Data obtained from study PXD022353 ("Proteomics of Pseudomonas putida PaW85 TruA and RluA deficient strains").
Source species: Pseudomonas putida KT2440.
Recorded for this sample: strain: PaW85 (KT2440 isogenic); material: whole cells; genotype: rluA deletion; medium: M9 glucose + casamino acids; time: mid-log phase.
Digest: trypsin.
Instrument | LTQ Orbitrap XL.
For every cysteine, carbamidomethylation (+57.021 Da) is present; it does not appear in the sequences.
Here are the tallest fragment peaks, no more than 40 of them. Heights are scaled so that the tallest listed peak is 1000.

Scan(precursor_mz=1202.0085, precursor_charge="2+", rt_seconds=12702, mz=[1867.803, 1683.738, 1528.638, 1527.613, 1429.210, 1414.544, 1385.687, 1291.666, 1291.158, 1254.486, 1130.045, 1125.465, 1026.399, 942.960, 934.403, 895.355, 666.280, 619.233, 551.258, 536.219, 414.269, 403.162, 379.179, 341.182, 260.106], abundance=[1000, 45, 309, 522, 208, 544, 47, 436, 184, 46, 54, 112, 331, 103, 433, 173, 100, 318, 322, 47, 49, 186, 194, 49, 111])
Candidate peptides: {"MAGFEPSGVICEVMNDDGTM[+15.9949]AR": "75%", "MAGFEPSGVICEVMNDDGTMSR": "15%"}
More than one peptide fits the precursor and some of the fragments.
Ions assigned under the best match:
- 551.258: y5
- 666.280: y6 +D
- 895.355: y8 +ND
- 1026.399: y9 +M
- 1125.465: y10 +V
- 1254.486: y11 +E
- 1414.544: y12 +C
- 1527.613: y13 +I
- 1683.738: y15 +GV
- 1867.803: y17 +PS
- 934.403: y17²⁺
- 260.106: b3 +MAG
- 536.219: b5 +FE
- 619.233: y11-NH3²⁺
- 341.182: int. PSGV
- 403.162: int. ICE